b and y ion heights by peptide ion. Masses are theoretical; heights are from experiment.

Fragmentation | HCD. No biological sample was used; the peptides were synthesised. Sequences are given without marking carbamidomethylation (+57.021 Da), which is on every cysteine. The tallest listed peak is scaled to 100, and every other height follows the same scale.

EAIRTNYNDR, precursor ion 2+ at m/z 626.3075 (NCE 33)
picco 175.1190: 100 <y1>,
picco 561.7861: 56 <y9(2+)>,
picco 1077.4960: 56 <b9>,
picco 782.3428: 44 <y6>,
picco 201.0870: 22 <b2>,
picco 681.2951: 22 <y5>,
picco 470.2722: 11 <b4>,
picco 962.4690: 11 <b8>

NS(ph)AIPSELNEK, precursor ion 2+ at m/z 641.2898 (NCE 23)
picco 816.4098: 100 <y7>,
picco 466.1697: 29 <b4>,
picco 353.0857: 10 <b3>,
picco 929.4938: 5 <y8>,
picco 632.3250: 3 <y5>,
picco 282.0486: 2 <b2>,
picco 408.7085: 2 <y7(2+)>,
picco 1000.5309: 2 <y9>,
picco 390.1983: 1 <y3>,
picco 503.2824: 1 <y4>,
picco 719.3570: 1 <y6>

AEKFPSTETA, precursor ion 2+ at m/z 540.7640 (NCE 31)
picco 191.1026: 100 <y2>,
picco 476.2504: 44 <b4>,
picco 890.4254: 39 <b8>,
picco 201.0870: 29 <b2>,
picco 880.4411: 29 <y8>,
picco 605.2777: 22 <y6>,
picco 761.3828: 17 <b7>,
picco 329.1819: 12 <b3>,
picco 752.3461: 10 <y7>,
picco 573.3031: 9 <b5>,
picco 496.2402: 7 <b9(2+)>,
picco 660.3351: 7 <b6>,
picco 320.1452: 4 <y3>,
picco 1009.4836: 4 <y9>,
picco 445.7163: 3 <b8(2+)>,
picco 991.4731: 3 <b9>

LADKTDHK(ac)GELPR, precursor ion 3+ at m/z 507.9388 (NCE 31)
picco 704.8626: 100 <y12(2+)>,
picco 669.3441: 82 <y11(2+)>,
picco 571.3198: 68 <y5>,
picco 611.8306: 34 <y10(2+)>,
picco 741.4254: 26 <y6>,
picco 547.7831: 24 <y9(2+)>,
picco 439.7458: 18 <y7(2+)>,
picco 185.1284: 17 <b2>,
picco 385.2558: 14 <y3>,
picco 272.1717: 12 <y2>,
picco 878.4843: 11 <y7>,
picco 371.2163: 10 <y6(2+)>,
picco 781.3839: 9 <b7>,
picco 476.2484: 8 <b8(2+)>,
picco 1094.5588: 8 <y9>,
picco 514.2984: 7 <y4>,
picco 569.2804: 7 <b10(2+)>,
picco 497.2592: 6 <y8(2+)>,
picco 993.5112: 6 <y8>,
picco 175.1190: 5 <y1>,
picco 300.1554: 5 <b3>,
picco 644.3250: 5 <b6>,
picco 391.1956: 3 <b7(2+)>,
picco 504.7591: 2 <b9(2+)>,
picco 625.8224: 2 <b11(2+)>,
picco 1137.5535: 2 <b10>,
picco 529.2980: 1 <b5>

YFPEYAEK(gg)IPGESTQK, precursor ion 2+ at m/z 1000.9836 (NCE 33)
picco 746.3679: 100 <y7>,
picco 859.4520: 19 <y8>,
picco 463.2511: 10 <y4>,
picco 1301.6696: 10 <y11>,
picco 1101.5898: 8 <y9>,
picco 845.9178: 7 <y14(2+)>,
picco 1230.6324: 7 <y10>,
picco 649.3151: 6 <y6>,
picco 311.1390: 5 <b2>,
picco 275.1714: 4 <y2>,
picco 1464.7329: 4 <y12>,
picco 376.2191: 3 <y3>,
picco 1690.8282: 3 <y14>,
picco 147.1128: 2 <y1>,
picco 537.2344: 2 <b4>,
picco 732.8701: 2 <y12(2+)>,
picco 919.4520: 2 <y15(2+)>,
picco 408.1918: 1 <b3>,
picco 592.2937: 1 <y5>

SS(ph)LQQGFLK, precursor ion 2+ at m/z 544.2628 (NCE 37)
picco 147.1128: 100 <y1>,
picco 260.1969: 88 <y2>,
picco 464.2867: 77 <y4>,
picco 592.3453: 71 <y5>,
picco 720.4039: 68 <y6>,
picco 407.2653: 18 <y3>,
picco 833.4880: 9 <y7>,
picco 255.0377: 5 <b2>,
picco 360.7056: 3 <y6(2+)>